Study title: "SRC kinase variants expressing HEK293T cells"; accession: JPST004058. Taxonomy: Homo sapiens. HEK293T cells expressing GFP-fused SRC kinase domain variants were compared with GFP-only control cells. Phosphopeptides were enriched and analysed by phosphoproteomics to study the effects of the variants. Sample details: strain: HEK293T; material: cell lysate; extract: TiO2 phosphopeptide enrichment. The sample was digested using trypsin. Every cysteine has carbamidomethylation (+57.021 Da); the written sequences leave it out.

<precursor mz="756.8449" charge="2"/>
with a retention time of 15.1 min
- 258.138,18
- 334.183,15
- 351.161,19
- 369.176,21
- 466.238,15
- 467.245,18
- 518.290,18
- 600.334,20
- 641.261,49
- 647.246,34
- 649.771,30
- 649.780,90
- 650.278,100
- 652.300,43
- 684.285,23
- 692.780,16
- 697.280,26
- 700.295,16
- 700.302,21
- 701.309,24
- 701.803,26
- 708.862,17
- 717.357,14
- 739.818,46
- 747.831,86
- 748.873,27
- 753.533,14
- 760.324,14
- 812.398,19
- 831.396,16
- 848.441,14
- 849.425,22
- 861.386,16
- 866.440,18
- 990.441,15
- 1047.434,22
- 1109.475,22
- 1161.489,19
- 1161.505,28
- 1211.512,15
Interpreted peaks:
| m/z | ion |
|---|---|
| 647.25 | y4 |
| 760.32 | y5 |
| 861.39 | y6 |
| 1047.43 | y8 |
| 1161.49 | y9 |
| 649.77 | y10^2 |
| 700.30 | y11^2 |
| 466.24 | b4 |
| 652.30 | b6 |
| 866.44 | b8 |
| 1109.48 | b9 |
| 641.26 | y10-NH3^2 |
| 334.18 | b3-H2O |
| 848.44 | b8-H2O |
| 849.43 | b8-NH3 |
| 747.83 | precursor-H2O^2 |
Rank 1: ITHNGETLY[Phospho]EQK
Confidence: 99%
Modified residues: phosphorylation on Y9; Share of listed intensity explained: 40%; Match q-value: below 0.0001; Protein: Zinc finger protein 121 (ZNF121, P58317); Residues the ladder does not order: G5-E6, E10-K12